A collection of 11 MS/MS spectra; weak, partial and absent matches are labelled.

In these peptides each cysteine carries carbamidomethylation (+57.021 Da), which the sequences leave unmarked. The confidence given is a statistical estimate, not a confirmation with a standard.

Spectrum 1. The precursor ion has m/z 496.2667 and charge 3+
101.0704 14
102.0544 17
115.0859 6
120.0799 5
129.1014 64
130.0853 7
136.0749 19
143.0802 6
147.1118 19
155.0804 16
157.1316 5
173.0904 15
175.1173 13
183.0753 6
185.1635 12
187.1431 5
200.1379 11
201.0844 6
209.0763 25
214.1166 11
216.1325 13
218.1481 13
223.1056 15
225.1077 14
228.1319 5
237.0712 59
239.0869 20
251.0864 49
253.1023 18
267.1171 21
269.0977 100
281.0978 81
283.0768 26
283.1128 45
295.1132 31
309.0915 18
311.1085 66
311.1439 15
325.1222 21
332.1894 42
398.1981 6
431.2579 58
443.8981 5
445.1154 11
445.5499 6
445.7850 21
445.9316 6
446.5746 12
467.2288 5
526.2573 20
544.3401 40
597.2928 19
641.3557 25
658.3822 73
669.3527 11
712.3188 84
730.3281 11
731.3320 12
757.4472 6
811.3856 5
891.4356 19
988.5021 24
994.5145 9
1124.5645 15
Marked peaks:
147.11: y1 +K
218.15: y2 +A
332.19: y3 +N
431.26: y4 +V
216.13: y4 2+
544.34: y5 +L
658.38: y6 +N
757.45: y7 +V
201.08: b2 +EA
730.33: b7
129.10: y1-H2O
130.09: y1-NH3
200.14: y2-H2O
641.36: y6-NH3
183.08: b2-H2O
398.20: b4-H2O
526.26: b5-H2O
597.29: b6-H2O
712.32: b7-H2O
811.39: b8-H2O
102.05: a1
173.09: a2
101.07: imm. Q
Best candidate: EASKQADVNLVNAK [confident, 99%]
Chemical formula: C62H107N19O23; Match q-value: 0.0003; Residues whose order the peaks leave open: E1-A2, S3-D7

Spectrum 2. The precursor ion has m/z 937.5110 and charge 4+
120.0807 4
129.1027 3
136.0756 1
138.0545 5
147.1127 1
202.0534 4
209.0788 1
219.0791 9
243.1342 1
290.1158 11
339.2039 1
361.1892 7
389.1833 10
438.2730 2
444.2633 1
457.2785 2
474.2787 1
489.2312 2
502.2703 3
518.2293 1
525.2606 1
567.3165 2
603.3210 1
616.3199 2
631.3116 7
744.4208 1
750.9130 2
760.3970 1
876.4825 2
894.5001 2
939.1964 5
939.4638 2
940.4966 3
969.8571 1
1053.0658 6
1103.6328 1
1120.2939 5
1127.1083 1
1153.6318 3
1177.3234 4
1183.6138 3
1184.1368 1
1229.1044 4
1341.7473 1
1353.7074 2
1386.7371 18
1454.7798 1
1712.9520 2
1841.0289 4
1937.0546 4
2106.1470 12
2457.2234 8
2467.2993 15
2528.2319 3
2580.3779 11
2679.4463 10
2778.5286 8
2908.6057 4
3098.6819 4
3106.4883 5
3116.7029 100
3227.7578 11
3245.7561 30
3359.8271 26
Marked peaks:
147.11: y1 +K
1386.74: y12
1937.05: y17
1053.07: y19 2+ +PA
1183.61: y21 2+ +NF
2467.30: y22 +T
2580.38: y23 +I
2679.45: y24 +V
2778.53: y25 +V
3116.70: y28 +PLQ
3245.76: y29 +E
1120.29: y30 3+ +L
219.08: b2 +AM(ox)
290.12: b3 +A
389.18: b4 +V
502.27: b5 +L
631.31: b6 +E
129.10: y1-H2O
3098.68: y28-H2O
3227.76: y29-H2O
438.27: b5-CH4SO
567.32: b6-CH4SO
361.19: a4
603.32: a6
243.13: int LE
339.20: int PLQ
120.08: imm. F
Best candidate: AM(ox)AVLEPLQVVITNFPAPKPLDIRVPNFPADETK [probable, 90%]
Chemical formula: C172H276N42O49S; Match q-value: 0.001; Residues whose order the peaks leave open: A1-M2, P7-Q9, N14-F15, P16-A17, P18-D22, I23-T33

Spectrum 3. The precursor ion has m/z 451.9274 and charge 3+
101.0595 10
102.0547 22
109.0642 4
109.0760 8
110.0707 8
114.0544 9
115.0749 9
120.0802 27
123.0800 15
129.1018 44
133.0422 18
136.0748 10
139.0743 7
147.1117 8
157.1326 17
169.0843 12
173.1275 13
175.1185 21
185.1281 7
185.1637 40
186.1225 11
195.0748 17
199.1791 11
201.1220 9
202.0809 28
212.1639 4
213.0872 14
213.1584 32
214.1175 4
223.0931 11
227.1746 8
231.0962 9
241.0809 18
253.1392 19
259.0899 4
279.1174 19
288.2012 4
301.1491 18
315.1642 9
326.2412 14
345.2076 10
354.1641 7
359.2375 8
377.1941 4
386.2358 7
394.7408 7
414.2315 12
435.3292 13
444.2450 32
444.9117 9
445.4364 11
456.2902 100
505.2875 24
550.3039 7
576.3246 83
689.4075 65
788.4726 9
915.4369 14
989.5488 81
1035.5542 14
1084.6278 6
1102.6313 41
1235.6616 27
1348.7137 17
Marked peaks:
175.12: y1 +R
288.20: y2 +L
359.24: y3 +A
456.29: y4 +P
915.44: y8
414.23: y11 3+ +VIL
213.16: b2 +LV
326.24: b3 +I
185.16: a2
133.04: imm. C(cam)
Best candidate: LVILANNCPALR [confident, 99%]
Chemical formula: C59H104N18O16S; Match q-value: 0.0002; Residues whose order the peaks leave open: A5-C8

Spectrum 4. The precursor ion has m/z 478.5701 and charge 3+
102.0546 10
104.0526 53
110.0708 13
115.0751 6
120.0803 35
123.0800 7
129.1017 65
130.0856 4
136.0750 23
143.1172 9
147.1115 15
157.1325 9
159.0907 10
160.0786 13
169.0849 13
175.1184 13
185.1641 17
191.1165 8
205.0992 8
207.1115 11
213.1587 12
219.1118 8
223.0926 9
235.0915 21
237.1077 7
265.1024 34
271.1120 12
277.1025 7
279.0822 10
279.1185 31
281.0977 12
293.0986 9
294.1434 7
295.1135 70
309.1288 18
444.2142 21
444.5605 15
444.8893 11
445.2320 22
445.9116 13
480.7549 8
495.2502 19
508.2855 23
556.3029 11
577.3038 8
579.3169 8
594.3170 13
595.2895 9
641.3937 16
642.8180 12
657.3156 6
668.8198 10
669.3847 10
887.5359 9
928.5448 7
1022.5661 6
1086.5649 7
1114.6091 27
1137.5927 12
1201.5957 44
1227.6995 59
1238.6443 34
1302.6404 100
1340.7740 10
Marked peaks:
147.11: y1 +K
294.14: y2 +M(ox)
1086.56: y8
1201.60: y9 +D
1302.64: y10 +T
129.10: y1-H2O
130.09: y1-NH3
1022.57: y8-CH4SO
1137.59: y9-CH4SO
1238.64: y10-CH4SO
642.82: y10-H2O 2+
205.10: a2
104.05: imm. M
120.08: imm. F
Best candidate: MTDFDRFKVM(ox)K [confident, 98%]
Chemical formula: C63H100N16O18S2; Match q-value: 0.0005; Residues whose order the peaks leave open: F4-V9

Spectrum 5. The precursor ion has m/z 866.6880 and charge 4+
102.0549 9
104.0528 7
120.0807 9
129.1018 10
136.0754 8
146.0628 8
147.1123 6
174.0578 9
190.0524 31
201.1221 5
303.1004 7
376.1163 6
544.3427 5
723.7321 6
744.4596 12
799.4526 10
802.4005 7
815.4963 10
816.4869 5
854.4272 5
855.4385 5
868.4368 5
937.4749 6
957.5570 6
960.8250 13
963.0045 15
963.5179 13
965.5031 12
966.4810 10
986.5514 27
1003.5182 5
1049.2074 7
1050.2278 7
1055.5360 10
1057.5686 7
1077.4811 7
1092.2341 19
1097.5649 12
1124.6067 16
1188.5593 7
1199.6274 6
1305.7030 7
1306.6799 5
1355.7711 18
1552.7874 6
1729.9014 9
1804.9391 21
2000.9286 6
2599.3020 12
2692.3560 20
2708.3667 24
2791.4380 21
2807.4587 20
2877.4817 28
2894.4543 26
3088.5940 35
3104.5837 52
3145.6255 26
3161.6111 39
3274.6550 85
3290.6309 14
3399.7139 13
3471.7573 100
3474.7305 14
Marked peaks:
147.11: y1 +K
544.34: y5
744.46: y7 +SI
815.50: y8 +A
957.56: y10 +AA
2692.36: y26
2791.44: y27 +V
3088.59: y30 +PLS
3145.63: y31 +G
1049.21: y31 3+
3274.66: y32 +E
1092.23: y32 3+
190.05: b1 +(ac)-M(ox)
376.12: b3 +EG
1188.56: b22 2+
129.10: y1-H2O
102.05: imm. E
104.05: imm. M
120.08: imm. F
Best candidate: (ac)-M(ox)EGPLSVFGDRSTGEAVRSQNVMAAASIANIVK [likely, 70%]; else (ac)-MEGPLSVFGDRSTGEAVRSQNVM(ox)AAASIANIVK [unlikely, 20%]
Localization is not certain.

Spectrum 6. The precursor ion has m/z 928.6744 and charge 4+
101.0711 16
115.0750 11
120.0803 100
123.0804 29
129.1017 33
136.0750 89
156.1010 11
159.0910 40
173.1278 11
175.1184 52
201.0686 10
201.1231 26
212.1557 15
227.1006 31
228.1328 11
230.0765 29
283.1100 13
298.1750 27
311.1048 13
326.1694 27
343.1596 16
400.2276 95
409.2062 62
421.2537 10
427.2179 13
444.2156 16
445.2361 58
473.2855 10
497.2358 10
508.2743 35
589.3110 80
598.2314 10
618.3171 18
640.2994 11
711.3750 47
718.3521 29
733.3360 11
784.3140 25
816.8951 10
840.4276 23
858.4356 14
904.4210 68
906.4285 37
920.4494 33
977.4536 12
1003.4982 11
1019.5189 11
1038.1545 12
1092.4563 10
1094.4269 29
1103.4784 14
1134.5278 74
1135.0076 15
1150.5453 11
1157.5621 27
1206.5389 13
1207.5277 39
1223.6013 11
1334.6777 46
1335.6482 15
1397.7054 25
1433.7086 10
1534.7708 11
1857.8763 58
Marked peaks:
175.12: y1 +R
589.31: y5
718.35: y6 +E
904.42: y7 +W
1003.50: y8 +V
598.23: b6
784.31: b7 +W
1103.48: b10 +YGV
840.43: y7-CH4SO
343.16: int DIN
101.07: imm. Q
120.08: imm. F
136.08: imm. Y
159.09: imm. W
Best candidate: HAQGGM(ox)WYGVDINNENIADNFQAFVWEPAM(ox)VR [probable, 90%]
Chemical formula: C165H235N45O50S2; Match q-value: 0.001; Residues whose order the peaks leave open: H1-M6, Y8-V10, D11-F24, P28-V31

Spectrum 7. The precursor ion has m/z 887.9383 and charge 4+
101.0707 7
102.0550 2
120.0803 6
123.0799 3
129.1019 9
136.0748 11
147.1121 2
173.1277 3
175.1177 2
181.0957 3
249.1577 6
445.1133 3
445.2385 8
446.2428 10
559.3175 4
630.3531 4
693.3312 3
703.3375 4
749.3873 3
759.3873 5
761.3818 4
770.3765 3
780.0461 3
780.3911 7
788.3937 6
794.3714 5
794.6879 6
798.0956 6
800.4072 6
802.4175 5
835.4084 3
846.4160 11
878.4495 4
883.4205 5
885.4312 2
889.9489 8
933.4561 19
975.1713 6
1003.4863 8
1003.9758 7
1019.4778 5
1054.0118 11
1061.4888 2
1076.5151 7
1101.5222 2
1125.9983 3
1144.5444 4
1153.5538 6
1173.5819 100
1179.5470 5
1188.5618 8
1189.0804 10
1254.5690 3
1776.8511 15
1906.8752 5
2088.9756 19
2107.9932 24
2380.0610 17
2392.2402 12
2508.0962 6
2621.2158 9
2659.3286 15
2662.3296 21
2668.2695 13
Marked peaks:
175.12: y1 +R
446.24: y4 +SSP
703.34: y6 +QE
1173.58: y10
1153.55: b11
1906.88: b19
1003.49: b20 2+ +V
1054.01: b21 2+ +T
1188.56: b24 2+ +PTA
2107.99: y20-NH3
2088.98: b21-H2O
1144.54: b23-NH3 2+
1179.55: b24-H2O 2+
883.42: precursor-H2O 4+
101.07: imm. Q
102.06: imm. E
136.07: imm. Y
Best candidate: (ac)-AADGVDERSPLLSASHSGNVTPTAPPYLQESSPR [possible, 60%]

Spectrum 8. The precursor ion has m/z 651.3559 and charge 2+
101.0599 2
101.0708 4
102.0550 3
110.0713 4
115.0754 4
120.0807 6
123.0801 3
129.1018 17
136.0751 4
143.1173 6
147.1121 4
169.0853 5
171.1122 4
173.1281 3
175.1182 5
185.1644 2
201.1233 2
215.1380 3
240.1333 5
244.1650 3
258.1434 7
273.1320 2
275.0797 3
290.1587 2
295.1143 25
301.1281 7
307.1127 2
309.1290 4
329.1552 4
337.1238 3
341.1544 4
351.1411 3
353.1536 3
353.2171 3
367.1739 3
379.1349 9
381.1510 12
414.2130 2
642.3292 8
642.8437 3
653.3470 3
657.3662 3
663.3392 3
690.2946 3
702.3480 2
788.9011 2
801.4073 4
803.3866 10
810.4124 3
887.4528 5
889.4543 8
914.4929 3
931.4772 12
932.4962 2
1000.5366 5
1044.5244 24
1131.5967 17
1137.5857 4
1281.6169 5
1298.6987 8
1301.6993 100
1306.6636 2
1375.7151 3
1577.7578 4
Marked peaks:
175.12: y1 +R
803.39: y6
931.48: y7 +K
1131.60: y9 +SI
171.11: b2 +GI
258.14: b3 +S
240.13: b3-H2O
353.22: b4-H2O
143.12: a2
642.84: precursor-NH3 2+
1301.70: precursor
101.07: imm. Q
102.06: imm. E
Best candidate: GISIKLQEEER [confident, 99%]
Chemical formula: C55H96N16O20; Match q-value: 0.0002; Residues whose order the peaks leave open: G1-I2, L6-E10

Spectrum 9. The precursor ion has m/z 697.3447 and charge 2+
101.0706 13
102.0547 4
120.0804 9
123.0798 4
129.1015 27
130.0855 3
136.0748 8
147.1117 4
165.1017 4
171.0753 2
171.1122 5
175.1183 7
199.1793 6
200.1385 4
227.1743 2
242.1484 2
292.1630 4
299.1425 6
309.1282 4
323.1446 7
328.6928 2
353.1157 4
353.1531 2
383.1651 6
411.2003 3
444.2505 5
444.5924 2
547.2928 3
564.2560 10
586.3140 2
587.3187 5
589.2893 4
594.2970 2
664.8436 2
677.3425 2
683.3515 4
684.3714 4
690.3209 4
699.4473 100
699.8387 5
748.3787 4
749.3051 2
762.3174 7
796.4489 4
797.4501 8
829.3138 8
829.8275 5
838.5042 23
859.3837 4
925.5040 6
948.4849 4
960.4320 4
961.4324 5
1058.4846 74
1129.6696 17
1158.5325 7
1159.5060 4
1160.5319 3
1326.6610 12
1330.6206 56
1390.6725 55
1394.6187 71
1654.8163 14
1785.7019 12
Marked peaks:
147.11: y1 +K
564.26: y6
677.34: y7 +I
748.38: y8 +A
948.48: y10 +SL
1160.53: b12
129.10: y1-H2O
130.09: y1-NH3
594.30: y12-H2O 2+
171.08: b2-H2O
101.07: imm. Q
102.05: imm. E
Best candidate: STQESLAIGGTDSK [probable, 90%]
Chemical formula: C56H96N16O25; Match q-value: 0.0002; Residues whose order the peaks leave open: S1-E4, S5-L6, G9-D12

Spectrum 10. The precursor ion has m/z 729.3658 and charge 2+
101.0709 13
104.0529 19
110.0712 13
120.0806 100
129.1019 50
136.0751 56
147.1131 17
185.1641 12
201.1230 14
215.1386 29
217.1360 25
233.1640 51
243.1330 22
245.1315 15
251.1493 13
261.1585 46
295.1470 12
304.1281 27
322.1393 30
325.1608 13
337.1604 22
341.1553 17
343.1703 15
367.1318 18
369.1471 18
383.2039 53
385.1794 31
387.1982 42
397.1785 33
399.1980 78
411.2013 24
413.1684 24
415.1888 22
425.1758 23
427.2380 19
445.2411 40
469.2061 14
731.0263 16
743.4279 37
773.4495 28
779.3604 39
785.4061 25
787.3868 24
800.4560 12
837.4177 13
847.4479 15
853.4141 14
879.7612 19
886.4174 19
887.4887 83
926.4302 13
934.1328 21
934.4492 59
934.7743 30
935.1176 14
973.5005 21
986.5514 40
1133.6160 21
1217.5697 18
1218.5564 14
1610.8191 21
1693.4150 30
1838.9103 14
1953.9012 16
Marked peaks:
147.11: y1 +K
445.24: y5
787.39: b8
129.10: y1-H2O
427.24: y5-H2O
Best candidate: KGEKGETGEPGSPGK [possible, 55%]

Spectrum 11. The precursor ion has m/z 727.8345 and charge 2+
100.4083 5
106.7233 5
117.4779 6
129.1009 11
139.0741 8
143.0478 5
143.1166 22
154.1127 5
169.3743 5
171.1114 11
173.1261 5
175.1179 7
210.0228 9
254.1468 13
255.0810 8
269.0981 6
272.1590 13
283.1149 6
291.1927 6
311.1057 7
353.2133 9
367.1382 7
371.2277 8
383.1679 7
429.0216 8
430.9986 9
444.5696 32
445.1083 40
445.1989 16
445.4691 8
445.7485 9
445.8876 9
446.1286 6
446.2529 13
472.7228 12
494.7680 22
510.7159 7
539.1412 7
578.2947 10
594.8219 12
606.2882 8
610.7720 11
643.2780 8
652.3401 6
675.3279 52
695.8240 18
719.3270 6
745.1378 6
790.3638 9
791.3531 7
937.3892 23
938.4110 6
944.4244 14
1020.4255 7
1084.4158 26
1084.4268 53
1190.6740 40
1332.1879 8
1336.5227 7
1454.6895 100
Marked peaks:
175.12: y1 +R
578.29: y5
675.33: y6 +P
790.36: y7 +D
937.39: y8 +M(ox)
1084.43: y9 +M(ox)
171.11: b2 +AV
272.16: b3 +T
371.23: b4 +V
254.15: b3-H2O
353.21: b4-H2O
143.12: a2
719.33: precursor-NH3 2+
Best candidate: AVTVM(ox)M(ox)DPSSTQR [confident, 99%]
Chemical formula: C57H99N17O23S2; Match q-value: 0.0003; Residues whose order the peaks leave open: A1-V2, S9-Q12

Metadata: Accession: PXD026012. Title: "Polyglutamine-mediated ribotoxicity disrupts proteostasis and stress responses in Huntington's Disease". The study's record names Homo sapiens and Mus musculus. For digestion, trypsin was used. Fragment m/z values are singly charged equivalents where a charge could be assigned, and as recorded otherwise.